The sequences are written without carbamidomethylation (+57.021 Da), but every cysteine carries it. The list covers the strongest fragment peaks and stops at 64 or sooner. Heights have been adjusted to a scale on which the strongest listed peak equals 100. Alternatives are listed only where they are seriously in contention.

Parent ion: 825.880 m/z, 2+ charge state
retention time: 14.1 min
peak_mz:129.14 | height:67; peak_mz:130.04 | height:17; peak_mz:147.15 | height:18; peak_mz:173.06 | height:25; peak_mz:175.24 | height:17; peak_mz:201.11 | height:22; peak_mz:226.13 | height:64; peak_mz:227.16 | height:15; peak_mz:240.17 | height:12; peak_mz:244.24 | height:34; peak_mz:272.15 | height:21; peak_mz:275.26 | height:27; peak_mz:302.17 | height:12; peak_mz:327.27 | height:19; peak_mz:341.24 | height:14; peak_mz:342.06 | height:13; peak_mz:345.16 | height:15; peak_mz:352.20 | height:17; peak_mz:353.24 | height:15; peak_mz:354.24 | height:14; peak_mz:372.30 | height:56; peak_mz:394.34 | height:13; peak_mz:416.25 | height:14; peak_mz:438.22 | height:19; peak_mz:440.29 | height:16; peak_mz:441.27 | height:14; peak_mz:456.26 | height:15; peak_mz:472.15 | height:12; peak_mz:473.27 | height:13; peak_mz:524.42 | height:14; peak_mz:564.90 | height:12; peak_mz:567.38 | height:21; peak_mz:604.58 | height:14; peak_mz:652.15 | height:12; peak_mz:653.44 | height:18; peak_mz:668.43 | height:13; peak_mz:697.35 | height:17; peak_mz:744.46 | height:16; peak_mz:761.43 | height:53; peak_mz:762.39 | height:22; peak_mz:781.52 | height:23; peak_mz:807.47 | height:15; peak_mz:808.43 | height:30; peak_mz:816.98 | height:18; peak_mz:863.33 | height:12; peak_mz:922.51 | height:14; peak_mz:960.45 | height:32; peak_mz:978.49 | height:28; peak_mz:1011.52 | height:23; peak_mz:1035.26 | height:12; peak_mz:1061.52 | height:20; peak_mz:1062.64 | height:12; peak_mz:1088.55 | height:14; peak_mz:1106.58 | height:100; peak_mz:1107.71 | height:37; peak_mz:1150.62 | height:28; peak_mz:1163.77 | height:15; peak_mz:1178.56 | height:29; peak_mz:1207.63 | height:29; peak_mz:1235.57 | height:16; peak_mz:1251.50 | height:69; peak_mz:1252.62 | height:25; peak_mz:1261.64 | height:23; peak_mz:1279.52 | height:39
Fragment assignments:
y1	147.15
y2	275.26
y3	372.30
y4	473.27
y8	922.51
y10	1106.58
y11	1207.63
y11 2+	604.58
y13 2+	668.43
b2	201.11
b12	1178.56
b13	1279.52
y1-H2O	129.14
y4-NH3	456.26
y7-H2O	807.47
y10-H2O	1088.55
a2	173.06
a4	345.16
a5	416.25
b9-H2O or y7-NH3	808.43
parent-H2O 2+	816.98
y10 isotope	1107.71
Possible peptides:
1. AEDGATPSPSNETPKK, carrying a sodium ion in place of a proton (+21.982 Da) at an undetermined site 0.90
Protein: Myristoylated alanine-rich C-kinase substrate (MARCKS, P29966)
Location: 138-153
Species: Homo sapiens
Measured neutral mass: 1649.745 Da

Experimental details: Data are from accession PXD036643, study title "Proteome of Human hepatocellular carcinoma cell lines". The sample derives from Homo sapiens. Proteomic profiling of nine commonly used hepatocellular carcinoma cell lines, with each cell line's digest fractionated by high-pH reversed-phase chromatography into six fractions and analysed by data-dependent LC-MS/MS. The aim is a proteome overview of the cell lines and a spectral library for DIA quantification. The runs here are the six fractions of one replicate of the HCCLM3 cell line. Experimental condition: run type: fraction series; strain: HCCLM3; material: cultured cells; health: hepatocellular carcinoma; medium: DMEM with 10% fetal bovine serum; extract: whole-cell lysate tryptic peptides, high-pH reversed-phase fractionated; fraction: 1. The digest was prepared with trypsin. Instrument = Q Exactive HF; fragmentation = HCD. Fragment m/z values are accurate only to about 0.5.